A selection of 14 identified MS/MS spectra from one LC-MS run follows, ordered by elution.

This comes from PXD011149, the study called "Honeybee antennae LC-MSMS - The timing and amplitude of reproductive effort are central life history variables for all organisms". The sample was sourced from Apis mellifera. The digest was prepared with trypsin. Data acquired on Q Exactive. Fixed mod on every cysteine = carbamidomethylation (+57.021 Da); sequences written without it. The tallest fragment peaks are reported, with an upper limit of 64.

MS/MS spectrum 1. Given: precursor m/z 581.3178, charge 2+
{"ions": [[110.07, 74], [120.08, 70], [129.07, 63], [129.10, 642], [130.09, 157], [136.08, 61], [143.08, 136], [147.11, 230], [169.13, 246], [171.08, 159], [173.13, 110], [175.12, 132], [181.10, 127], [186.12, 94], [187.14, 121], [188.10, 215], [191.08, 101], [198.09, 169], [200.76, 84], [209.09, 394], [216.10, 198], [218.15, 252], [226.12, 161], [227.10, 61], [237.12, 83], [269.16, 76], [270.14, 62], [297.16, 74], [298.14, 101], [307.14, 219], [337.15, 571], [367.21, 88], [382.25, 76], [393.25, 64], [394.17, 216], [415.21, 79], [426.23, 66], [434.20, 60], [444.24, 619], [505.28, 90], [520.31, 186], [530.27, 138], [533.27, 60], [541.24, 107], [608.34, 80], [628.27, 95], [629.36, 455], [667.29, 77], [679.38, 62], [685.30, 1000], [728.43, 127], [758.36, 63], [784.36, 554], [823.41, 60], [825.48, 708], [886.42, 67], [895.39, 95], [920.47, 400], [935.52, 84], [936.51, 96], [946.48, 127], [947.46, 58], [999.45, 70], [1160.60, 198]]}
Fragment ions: y1+ +K (147.11), y2+ +A (218.15), y4+ +PE (444.24), y6+ +GK (629.36), y7+ +V (728.43), y8+ +P (825.48), b2+ +[Gln->pyro-Glu]-QP (209.09), b3+ +Q (337.15), b4+ +P (434.20), b5+ +V (533.27), y1-H2O+ (129.10), y1-NH3+ (130.09), y4-H2O+ (426.23), y9-H2O+ (935.52), y9-NH3+ (936.51), b2-H2O+ (191.08), a2+ (181.10), a5+ (505.28), int. PEA (298.14), int. PVGK (382.25), int. PVGKPE (608.34)
Call: [Gln->pyro-Glu]-QPQPVGKPEAK [almost certain]
Order taken from the database: Q1-P2, G6-K7, P8-E9

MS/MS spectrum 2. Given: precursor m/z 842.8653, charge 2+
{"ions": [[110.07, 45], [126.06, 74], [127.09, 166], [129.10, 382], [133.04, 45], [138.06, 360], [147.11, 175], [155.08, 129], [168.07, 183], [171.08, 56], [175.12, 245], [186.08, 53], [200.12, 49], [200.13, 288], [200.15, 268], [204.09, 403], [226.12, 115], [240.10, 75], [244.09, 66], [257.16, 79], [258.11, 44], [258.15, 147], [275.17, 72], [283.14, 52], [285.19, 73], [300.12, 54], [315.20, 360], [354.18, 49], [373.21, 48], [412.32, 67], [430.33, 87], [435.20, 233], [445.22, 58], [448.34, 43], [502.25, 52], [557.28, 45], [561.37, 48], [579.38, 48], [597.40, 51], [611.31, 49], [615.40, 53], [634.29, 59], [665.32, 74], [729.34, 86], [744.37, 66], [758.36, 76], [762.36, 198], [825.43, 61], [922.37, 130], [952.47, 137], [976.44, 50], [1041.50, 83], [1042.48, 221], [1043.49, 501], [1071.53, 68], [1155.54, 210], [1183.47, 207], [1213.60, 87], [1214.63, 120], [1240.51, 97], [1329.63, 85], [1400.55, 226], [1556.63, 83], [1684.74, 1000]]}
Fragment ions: y1+ +K (147.11), y2+ +Q (275.17), y3+ +C (435.20), y5+ +QA (634.29), y9+ (1183.47), y10+ +G (1240.51), y11+ +C (1400.55), y13+ +GV (1556.63), b3+ +KGV (285.19), b4+ +C (445.22), b5+ +G (502.25), b7+ +PY (762.36), y1-H2O+ (129.10), y2-H2O+ (257.16), y2-NH3+ (258.15), immonium C(cam) (133.04)
Call: KGVCGPYCEQACQK [almost certain]
Order taken from the database: G2-V3, P6-Y7, C8-E9, Q10-A11

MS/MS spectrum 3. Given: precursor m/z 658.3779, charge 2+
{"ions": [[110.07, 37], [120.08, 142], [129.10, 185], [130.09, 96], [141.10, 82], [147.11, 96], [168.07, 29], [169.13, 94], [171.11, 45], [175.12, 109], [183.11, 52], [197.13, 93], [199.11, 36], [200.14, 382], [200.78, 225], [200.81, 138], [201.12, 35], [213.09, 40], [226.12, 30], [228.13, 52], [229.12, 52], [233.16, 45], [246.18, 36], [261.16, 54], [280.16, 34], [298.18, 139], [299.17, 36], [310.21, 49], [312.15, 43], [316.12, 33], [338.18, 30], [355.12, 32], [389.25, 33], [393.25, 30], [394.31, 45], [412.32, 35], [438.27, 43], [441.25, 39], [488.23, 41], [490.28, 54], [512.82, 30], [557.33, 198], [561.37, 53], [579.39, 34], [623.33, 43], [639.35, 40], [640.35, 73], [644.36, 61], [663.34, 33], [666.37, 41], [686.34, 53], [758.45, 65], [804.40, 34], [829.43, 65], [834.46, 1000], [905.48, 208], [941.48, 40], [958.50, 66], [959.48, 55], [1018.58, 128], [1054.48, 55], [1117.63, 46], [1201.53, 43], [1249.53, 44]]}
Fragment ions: y1+ +R (175.12), y6+ (666.37), y8+ +PA (834.46), y9+ +A (905.48), y10+ +L (1018.58), y11+ +V (1117.63), b2+ +TP (199.11), b3+ +V (298.18), b3-H2O+ (280.16), b4-H2O+ (393.25), a2+ (171.11), int. PVL (310.21), immonium H (110.07)
Call: TPVLAPAPVAHSR [almost certain]
Order taken from the database: T1-P2, P6-A7, P8-S12

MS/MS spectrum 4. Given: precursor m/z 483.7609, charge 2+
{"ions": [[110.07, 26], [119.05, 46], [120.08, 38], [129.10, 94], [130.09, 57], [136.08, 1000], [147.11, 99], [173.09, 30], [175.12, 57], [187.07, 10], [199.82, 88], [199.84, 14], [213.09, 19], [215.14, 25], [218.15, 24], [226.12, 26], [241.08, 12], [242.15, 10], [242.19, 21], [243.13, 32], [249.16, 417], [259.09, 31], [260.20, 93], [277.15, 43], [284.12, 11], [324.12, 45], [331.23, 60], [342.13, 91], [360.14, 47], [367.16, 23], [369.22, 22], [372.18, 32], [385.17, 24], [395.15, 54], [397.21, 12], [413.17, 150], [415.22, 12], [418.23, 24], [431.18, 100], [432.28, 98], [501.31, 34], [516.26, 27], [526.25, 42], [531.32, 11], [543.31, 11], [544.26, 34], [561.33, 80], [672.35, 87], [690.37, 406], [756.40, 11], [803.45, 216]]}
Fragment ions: y1+ +K (147.11), y2+ +I (260.20), y3+ +A (331.23), y4+ +T (432.28), y5+ +E (561.33), y6+ +E (690.37), y7+ +L (803.45), b2+ +YL (277.15), y1-H2O+ (129.10), y1-NH3+ (130.09), y2-H2O+ (242.19), y5-H2O+ (543.31), a2+ (249.16), int. TA (173.09), int. LE-CO (215.14), int. EE-H2O (241.08), int. LE (243.13), int. EE (259.09), int. EET-H2O (342.13), int. EET (360.14), int. LEE (372.18), int. ETAI (415.22), int. EETA (431.18), immonium Y (136.08)
Call: YLEETAIK [almost certain]
Order taken from the database: none

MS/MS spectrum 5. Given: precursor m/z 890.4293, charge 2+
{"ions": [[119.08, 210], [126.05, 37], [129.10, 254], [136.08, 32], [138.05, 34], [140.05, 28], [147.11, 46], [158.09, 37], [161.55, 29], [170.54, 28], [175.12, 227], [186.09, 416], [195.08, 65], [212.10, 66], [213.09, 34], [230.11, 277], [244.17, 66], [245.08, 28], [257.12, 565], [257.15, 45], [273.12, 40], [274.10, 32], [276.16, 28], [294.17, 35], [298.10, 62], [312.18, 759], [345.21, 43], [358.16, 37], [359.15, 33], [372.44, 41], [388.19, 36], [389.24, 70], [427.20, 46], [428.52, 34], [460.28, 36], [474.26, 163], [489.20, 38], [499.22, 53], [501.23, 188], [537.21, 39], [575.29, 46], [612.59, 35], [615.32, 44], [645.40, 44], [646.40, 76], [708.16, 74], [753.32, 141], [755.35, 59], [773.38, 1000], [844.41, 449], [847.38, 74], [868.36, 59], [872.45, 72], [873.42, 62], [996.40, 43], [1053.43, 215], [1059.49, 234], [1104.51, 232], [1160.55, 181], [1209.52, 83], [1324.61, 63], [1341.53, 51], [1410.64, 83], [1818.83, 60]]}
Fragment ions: y1+ +K (147.11), y4+ +AQQ (474.26), y7+ +PSD (773.38), y8+ +A (844.41), y10+ +SQ (1059.49), y11+ +T (1160.55), y13+ +SY (1410.64), b2+ +AN (186.09), b3+ +A (257.12), b11+ (1104.51), y1-H2O+ (129.10), y7-H2O+ (755.35), a2+ (158.09), int. SDA (274.10), immonium Y (136.08)
Call: ANALSYTSQAPSDAQQK [almost certain]
Order taken from the database: A1-N2, S5-Y6, S8-Q9, S12-D13, A14-Q16

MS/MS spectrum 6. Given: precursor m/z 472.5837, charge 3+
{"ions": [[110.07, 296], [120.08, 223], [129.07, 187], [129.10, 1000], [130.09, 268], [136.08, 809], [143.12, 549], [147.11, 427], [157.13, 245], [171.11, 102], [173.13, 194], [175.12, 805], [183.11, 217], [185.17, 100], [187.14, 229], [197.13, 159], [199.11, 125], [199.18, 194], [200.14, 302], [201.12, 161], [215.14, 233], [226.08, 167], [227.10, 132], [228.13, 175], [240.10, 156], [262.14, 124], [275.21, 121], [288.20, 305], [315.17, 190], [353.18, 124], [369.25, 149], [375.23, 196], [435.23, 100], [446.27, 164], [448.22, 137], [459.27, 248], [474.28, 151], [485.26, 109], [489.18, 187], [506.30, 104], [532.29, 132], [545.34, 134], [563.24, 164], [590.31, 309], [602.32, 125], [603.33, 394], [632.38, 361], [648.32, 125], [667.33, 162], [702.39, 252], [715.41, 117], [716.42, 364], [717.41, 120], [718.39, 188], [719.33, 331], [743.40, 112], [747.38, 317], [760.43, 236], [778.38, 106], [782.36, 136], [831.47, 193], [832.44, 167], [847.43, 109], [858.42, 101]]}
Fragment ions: y1+ +K (147.11), y2+ +K (275.21), y5+ +EDE (648.32), y6+ +V (747.38), b2+ +GL (171.11), y1-H2O+ (129.10), y1-NH3+ (130.09), y7-NH3+ (858.42), a2+ (143.12)
Call: GLEQLQVEDEKK [highly likely]
Order taken from the database: G1-L2, E3-Q6, E8-E10

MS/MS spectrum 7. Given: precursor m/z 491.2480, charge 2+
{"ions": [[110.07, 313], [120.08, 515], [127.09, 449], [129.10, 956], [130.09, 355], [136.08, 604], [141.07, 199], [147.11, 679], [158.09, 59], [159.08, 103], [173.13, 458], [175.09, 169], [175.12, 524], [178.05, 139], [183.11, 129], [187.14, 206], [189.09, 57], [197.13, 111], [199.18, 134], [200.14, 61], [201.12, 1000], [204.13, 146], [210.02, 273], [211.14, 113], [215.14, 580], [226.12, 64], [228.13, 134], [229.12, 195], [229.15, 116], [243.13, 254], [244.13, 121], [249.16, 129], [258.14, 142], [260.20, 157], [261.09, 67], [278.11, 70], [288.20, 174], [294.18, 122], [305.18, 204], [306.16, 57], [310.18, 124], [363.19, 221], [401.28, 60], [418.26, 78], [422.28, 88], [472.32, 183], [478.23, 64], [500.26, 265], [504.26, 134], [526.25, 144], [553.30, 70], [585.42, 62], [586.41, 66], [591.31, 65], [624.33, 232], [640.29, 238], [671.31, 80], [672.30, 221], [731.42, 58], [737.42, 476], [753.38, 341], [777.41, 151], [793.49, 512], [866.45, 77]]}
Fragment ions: y1+ +K (147.11), y3+ +SE (363.19), y4+ +Y (526.25), y5+ +N (640.29), y6+ +L (753.38), y7+ +L (866.45), b2+ +DL (229.12), y1-H2O+ (129.10), y1-NH3+ (130.09), y2-H2O+ (258.14), a2+ (201.12), int. LNYS (478.23), immonium Y (136.08)
Call: DLLNYSEK [almost certain]
Order taken from the database: S6-E7

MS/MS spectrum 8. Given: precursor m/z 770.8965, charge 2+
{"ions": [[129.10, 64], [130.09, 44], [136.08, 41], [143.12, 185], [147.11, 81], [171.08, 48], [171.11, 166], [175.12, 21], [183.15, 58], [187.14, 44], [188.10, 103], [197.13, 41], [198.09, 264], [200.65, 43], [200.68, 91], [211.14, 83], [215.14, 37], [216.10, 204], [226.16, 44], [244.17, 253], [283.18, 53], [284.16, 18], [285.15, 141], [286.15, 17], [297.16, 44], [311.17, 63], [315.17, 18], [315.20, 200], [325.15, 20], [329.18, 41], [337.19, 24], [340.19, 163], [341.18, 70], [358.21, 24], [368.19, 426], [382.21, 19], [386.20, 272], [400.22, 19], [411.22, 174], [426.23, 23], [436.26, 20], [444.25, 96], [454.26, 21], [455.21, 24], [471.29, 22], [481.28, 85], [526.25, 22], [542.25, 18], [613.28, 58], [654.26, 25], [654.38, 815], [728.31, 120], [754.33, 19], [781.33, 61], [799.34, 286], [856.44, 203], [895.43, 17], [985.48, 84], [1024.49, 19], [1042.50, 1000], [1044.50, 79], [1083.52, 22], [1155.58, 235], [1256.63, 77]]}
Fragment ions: y1+ +K (147.11), y2+ +P (244.17), y3+ +A (315.20), y4+ +E (444.25), y6+ +PL (654.38), y8+ +SD (856.44), y9+ +E (985.48), y10+ +G (1042.50), y11+ +I (1155.58), y12+ +T (1256.63), b2+ +AV (171.11), b3+ +N (285.15), b4+ +T (386.20), y1-H2O+ (129.10), y1-NH3+ (130.09), y2-H2O+ (226.16), y4-H2O+ (426.23), y10-H2O+ (1024.49), b4-H2O+ (368.19), b5-H2O+ (481.28), a2+ (143.12), a4+ (358.21), int. PL-CO (183.15), int. TI-CO (187.14), int. NT-CO (188.10), int. TI-H2O (197.13), int. NT-H2O (198.09), int. PL (211.14), int. TI (215.14), int. NT (216.10), int. VNT-H2O (297.16), int. NTI-H2O (311.17), int. VNT (315.17), int. NTI (329.18), int. PLE (340.19), int. PLEA (411.22), int. DPLE (455.21)
Call: AVNTIGESDPLEAPK [almost certain]
Order taken from the database: A1-V2, S8-D9, P10-L11

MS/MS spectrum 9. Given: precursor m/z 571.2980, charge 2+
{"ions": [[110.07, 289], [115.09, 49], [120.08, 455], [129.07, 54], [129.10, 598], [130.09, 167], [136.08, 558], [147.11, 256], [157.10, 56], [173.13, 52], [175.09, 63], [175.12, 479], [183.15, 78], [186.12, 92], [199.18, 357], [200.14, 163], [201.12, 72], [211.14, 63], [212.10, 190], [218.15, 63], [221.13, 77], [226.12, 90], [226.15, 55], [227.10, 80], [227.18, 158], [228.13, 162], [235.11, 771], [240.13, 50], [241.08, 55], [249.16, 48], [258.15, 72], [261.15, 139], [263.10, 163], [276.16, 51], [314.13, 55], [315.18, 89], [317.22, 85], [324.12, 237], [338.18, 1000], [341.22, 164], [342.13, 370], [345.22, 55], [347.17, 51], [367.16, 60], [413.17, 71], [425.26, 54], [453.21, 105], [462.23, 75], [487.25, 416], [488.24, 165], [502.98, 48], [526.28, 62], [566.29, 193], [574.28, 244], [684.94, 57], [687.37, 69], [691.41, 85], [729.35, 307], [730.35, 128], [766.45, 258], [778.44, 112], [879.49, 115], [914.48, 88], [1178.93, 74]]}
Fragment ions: y1+ +K (147.11), y2+ +A (218.15), y3+ +V (317.22), y7+ (691.41), y8+ +S (778.44), y9+ +T (879.49), b2+ +DF (263.10), y1-H2O+ (129.10), y1-NH3+ (130.09), y2-H2O+ (200.14), y2-NH3+ (201.12), a2+ (235.11), immonium F (120.08)
Call: DFTSGAFVVAK [almost certain]
Order taken from the database: D1-F2, G5-V8

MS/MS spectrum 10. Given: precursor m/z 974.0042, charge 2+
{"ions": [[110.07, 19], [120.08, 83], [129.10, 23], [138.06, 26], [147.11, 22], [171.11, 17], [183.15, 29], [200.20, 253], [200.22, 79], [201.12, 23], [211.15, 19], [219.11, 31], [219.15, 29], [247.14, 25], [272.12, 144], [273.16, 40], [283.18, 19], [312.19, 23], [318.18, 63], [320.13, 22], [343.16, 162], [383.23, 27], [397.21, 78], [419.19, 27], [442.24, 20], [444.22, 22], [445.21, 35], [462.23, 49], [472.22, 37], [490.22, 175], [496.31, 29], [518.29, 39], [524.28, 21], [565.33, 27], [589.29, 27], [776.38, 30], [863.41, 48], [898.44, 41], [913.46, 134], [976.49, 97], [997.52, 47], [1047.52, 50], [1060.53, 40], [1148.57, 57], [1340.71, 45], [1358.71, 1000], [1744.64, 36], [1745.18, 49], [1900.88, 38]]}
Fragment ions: y1+ +K (147.11), y5+ (518.29), y7+ +EE (776.38), y8+ +S (863.41), y9+ +L (976.49), y10+ +A (1047.52), y10++ (524.28), y11+ +T (1148.57), y13+ +PL (1358.71), b3+ +GDV (272.12), b4+ +A (343.16), b5+ +F (490.22), b6+ +V (589.29), y1-H2O+ (129.10), y13-H2O+ (1340.71), b5-H2O+ (472.22), a5+ (462.23), int. VA (171.11), int. PL-CO (183.15), int. LS (201.12), int. PL (211.15), int. AF (219.11), int. FV-CO (219.15), int. FV (247.14), int. PLT (312.19), int. VAF (318.18), int. PLTA (383.23), int. PLTAL (496.31), immonium F (120.08)
Call: GDVAFVPLTALSEEGVQSK [almost certain]
Order taken from the database: G1-V3, P7-L8, G15-S18

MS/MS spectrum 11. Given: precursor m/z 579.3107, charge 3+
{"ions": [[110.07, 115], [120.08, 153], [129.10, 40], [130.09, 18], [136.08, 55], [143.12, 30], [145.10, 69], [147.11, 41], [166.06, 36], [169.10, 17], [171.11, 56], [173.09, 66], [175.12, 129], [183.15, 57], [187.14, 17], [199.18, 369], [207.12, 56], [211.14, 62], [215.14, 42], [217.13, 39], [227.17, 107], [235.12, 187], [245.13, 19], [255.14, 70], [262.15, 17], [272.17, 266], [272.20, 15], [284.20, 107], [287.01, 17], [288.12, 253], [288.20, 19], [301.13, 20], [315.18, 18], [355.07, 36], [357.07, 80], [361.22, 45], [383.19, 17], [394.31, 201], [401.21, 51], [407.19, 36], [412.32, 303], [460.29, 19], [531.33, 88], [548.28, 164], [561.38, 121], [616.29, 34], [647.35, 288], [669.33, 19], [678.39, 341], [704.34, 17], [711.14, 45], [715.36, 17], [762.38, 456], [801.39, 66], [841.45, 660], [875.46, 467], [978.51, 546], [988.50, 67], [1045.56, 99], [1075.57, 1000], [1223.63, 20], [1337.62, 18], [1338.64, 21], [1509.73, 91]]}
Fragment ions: y1+ +R (175.12), y2+ +S (262.15), y3+ +V (361.22), y4+ +V (460.29), y5+ +A (531.33), y6+ +F (678.39), y7+ +Y (841.45), y8+ +H (978.51), y9+ +P (1075.57), y11++ +DF (669.33), y13+ +TA (1509.73), b2+ +IL (227.17), y2-NH3+ (245.13), a2+ (199.18), int. TA-CO (145.10), int. TA (173.09), int. LT-CO (187.14), int. PH-CO (207.12), int. LT (215.14), int. PH (235.12), int. TAD (288.12), int. PHYFA (616.29), int. PHYFAV (715.36), immonium H (110.07), immonium F (120.08), immonium Y (136.08)
Call: ILTADFPHYFAVVSR [almost certain]
Order taken from the database: T3-A4, D5-F6
Probably co-isolated: LGILDVFEPR (2+), giving b2+ (171.11), y2+ (272.17), b3+ (284.20), y4+ (548.28), y5+ (647.35), y6+ (762.38), y7+ (875.46), y9+ (1045.56)

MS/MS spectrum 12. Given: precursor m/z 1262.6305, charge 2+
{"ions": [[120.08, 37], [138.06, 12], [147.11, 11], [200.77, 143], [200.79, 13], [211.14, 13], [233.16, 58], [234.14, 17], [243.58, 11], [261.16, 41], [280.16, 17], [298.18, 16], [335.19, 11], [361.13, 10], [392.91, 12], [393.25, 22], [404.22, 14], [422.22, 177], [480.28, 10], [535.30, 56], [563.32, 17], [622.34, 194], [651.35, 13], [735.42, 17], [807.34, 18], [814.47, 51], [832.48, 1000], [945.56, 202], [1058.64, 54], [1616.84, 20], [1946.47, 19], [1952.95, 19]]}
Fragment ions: y1+ +K (147.11), y2+ +S (234.14), y3+ +T (335.19), y4+ +S (422.22), y5+ +I (535.30), y6+ +S (622.34), y7+ +I (735.42), y8+ +P (832.48), y9+ +I (945.56), y10+ +I (1058.64), y15+ (1616.84), b2+ +FL (261.16), b8+ (807.34), y4-H2O+ (404.22), y8-H2O+ (814.47), a2+ (233.16), int. IP (211.14), int. PIS-H2O (280.16), int. PIS (298.18), int. DGST (361.13), immonium F (120.08)
Call: FLADGSTDTGNNSWIIPISISTSK [almost certain]
Order taken from the database: F1-L2, A3-D8, G10-W14

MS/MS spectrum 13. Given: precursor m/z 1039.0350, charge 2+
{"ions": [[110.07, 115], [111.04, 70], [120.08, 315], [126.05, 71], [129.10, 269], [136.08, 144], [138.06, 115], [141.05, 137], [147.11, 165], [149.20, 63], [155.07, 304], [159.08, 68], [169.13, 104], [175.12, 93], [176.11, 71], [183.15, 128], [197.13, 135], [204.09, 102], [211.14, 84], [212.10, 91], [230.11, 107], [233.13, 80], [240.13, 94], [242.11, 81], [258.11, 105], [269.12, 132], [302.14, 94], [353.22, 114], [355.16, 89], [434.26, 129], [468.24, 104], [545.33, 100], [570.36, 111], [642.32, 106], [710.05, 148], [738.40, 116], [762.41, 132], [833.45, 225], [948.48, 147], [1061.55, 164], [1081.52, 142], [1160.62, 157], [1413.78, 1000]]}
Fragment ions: y1+ +K (147.11), y4+ +SLS (434.26), y7+ +WAA (762.41), y8+ +A (833.45), y9+ +D (948.48), y10+ +L (1061.55), y14+ (1413.78), y1-H2O+ (129.10), int. AAS-H2O (212.10), int. AAS (230.11), int. PAA (240.13), int. PAAL (353.22), int. QEP (355.16), immonium F (120.08)
Call: FTGTQEPAALLDAWAASLSK [highly likely]
Order taken from the database: F1-E6, P7-L10, W14-A16, S17-S19

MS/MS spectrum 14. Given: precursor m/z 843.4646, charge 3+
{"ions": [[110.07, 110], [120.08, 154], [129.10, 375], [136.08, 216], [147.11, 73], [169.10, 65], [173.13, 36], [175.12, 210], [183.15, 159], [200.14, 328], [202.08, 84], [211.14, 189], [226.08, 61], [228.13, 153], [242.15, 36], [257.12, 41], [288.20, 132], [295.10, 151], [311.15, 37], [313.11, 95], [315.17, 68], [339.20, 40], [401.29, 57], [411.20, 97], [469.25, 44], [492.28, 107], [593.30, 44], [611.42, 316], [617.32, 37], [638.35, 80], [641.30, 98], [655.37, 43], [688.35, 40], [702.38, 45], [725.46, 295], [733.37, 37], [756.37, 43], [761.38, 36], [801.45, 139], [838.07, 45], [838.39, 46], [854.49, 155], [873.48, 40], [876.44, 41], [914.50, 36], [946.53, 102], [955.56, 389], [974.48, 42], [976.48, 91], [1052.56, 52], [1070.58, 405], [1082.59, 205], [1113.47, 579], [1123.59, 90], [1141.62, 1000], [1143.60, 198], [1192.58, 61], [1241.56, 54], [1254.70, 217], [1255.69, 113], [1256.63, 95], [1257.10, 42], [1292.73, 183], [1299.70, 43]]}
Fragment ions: y1+ +R (175.12), y2+ +L (288.20), y3+ +I (401.29), y5+ +PL (611.42), y6+ +N (725.46), y7+ +E (854.49), y8+ +T (955.56), y9+ +D (1070.58), y10+ +A (1141.62), y11+ +I (1254.70), b2+ +NI (228.13), b6+ (655.37), y9-H2O+ (1052.56), b4-H2O+ (411.20), b6-NH3+ (638.35), a2+ (200.14), int. PL-CO (183.15), int. NS (202.08), int. PL (211.14), int. INS (315.17), immonium Y (136.08)
Call: NINSLLYQGTGLIADTENPLILR [almost certain]
Order taken from the database: N1-I2, N3-L6, Y7-L12, P19-L20